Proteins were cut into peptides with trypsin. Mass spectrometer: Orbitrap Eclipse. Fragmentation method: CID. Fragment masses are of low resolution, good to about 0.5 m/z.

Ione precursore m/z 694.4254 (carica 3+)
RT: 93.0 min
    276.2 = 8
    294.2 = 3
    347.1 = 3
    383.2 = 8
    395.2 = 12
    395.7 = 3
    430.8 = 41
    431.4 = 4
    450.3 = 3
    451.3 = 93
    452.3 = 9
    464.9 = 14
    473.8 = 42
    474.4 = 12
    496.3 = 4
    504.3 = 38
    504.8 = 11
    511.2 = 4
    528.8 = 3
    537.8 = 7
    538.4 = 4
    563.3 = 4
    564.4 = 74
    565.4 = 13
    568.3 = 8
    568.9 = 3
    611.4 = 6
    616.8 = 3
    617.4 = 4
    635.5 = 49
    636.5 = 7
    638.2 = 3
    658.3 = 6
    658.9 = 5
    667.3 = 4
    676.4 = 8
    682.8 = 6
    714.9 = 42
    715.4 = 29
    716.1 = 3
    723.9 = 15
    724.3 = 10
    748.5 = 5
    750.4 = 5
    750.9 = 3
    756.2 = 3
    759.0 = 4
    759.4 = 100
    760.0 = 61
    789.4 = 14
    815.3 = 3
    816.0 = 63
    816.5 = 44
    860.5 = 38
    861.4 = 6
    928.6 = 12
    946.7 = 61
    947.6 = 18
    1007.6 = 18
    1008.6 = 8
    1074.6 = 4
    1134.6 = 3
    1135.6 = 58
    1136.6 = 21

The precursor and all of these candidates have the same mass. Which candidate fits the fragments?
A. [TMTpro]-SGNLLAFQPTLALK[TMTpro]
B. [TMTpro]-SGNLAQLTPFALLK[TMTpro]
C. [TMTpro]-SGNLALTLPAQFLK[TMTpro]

A

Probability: 99%
Annotated peaks:
y1: 451.3
y2: 564.4
y3: 635.5
y4: 748.5
y6: 946.7
y6²⁺: 473.8
y7: 1074.6
y7²⁺: 537.8
y8²⁺: 611.4
b3: 563.3
b4: 676.4
b5: 789.4
b5²⁺: 395.2
b6: 860.5
b6²⁺: 430.8
b7: 1007.6
b7²⁺: 504.3
b8: 1135.6
b8²⁺: 568.3
b9²⁺: 616.8
b11²⁺: 723.9
b12²⁺: 759.4
b13²⁺: 816.0
y6-H2O: 928.6
b11-H2O²⁺: 714.9
y1 M+1: 452.3
y2 M+1: 565.4
y3 M+1: 636.5
b6 M+1: 861.4
y6 M+1: 947.6
b7 M+1: 1008.6
b8 M+1: 1136.6